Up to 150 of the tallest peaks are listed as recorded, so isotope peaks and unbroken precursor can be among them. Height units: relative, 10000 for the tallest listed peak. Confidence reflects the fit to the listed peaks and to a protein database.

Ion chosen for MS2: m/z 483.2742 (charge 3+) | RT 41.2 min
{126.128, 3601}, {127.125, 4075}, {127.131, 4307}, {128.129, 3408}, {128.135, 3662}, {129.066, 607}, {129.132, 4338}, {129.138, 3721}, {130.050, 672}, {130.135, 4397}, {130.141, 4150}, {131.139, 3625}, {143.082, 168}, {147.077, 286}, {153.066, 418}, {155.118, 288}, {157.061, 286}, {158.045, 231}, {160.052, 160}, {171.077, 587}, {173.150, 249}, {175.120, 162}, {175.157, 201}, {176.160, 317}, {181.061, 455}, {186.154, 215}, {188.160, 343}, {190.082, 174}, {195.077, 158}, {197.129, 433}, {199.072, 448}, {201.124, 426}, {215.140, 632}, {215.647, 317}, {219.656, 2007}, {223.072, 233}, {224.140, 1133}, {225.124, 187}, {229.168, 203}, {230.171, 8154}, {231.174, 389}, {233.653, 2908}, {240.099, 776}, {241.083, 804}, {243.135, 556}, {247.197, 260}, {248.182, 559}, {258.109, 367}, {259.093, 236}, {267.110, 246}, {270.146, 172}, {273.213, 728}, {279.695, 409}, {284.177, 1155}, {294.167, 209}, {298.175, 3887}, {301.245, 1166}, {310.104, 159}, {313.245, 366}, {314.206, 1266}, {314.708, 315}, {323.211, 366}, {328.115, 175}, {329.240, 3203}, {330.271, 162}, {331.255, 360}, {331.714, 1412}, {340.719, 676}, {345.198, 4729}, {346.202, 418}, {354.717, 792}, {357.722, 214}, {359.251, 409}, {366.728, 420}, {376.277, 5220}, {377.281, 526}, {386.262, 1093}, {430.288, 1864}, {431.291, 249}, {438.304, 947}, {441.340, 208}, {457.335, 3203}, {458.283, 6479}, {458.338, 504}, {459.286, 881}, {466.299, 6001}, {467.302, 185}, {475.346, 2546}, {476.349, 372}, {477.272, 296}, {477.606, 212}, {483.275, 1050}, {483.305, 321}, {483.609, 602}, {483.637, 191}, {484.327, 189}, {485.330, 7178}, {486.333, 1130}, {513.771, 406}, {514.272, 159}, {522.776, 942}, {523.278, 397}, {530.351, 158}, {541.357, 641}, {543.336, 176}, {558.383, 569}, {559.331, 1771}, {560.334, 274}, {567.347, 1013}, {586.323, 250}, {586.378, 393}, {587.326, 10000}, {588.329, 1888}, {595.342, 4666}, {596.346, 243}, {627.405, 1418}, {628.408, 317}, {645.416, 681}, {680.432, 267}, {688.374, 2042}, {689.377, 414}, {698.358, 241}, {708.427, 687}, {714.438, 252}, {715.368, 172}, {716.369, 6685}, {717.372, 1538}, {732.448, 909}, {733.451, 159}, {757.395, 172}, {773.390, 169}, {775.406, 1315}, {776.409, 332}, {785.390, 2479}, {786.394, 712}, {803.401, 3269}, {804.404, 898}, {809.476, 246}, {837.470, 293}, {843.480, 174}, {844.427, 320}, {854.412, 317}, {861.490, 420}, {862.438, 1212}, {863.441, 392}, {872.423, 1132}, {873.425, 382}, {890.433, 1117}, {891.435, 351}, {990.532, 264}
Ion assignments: tag reporter at 126.128; tag reporter at 127.125; tag reporter at 127.131; tag reporter at 128.129; tag reporter at 128.135; tag reporter at 129.132; tag reporter at 129.138; tag reporter at 130.135; tag reporter at 130.141; tag reporter at 131.139; tag ion at 230.171; tag ion isotope at 231.174; a1 at 301.245; b1 at 329.240; y4-H2O++ at 357.722; y1-NH3 at 359.251; y4++ at 366.728; y1 at 376.277; y1 isotope at 377.281; a2 at 430.288; a2 isotope at 431.291; b2 at 458.283; b2 isotope at 459.286; prec-H2O+++ at 477.272; prec-H2O+++ isotope at 477.606; prec+++ at 483.275; prec+++ isotope at 483.609; a3 at 559.331; a3 isotope at 560.334; y3-H2O at 586.378; b3 at 587.326; b3 isotope at 588.329; a4 at 688.374; a4 isotope at 689.377; b4-H2O at 698.358; y4-H2O at 714.438; b4 at 716.369; b4 isotope at 717.372; y4 at 732.448; y4 isotope at 733.451; y5-H2O at 843.480; b5 at 844.427; y5 at 861.490; y6 at 990.532
Candidates, best first:
* (+229.16)-VEEEQDLK(+229.16) [0.99]
Monoisotopic mass: 1446.7972 Da | Matched intensity: 53% | Protein's organism: Mus musculus | Neutral mass: 1446.801 Da | Order not shown by the fragments: D6-L7

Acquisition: The sample derives from Mus musculus. Proteolytic enzyme: trypsin. Note that the instrument was Orbitrap Fusion Lumos.